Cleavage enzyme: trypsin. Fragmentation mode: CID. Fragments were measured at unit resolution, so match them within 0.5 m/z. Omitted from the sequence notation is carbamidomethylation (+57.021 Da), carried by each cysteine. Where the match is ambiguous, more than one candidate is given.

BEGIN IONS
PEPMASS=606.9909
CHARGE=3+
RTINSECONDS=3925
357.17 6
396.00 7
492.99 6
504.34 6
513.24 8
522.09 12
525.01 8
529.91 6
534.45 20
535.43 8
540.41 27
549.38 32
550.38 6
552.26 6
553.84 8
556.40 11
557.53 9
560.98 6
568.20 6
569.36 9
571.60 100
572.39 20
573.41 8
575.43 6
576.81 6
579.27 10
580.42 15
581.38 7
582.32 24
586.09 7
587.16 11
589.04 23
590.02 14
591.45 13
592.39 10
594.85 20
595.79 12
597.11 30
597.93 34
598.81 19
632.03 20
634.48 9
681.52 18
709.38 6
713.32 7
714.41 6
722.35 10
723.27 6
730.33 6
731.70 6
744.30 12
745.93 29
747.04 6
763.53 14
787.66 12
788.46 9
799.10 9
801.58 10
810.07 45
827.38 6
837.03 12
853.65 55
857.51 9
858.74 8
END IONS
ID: no confident match
Observed mass: 1817.951 Da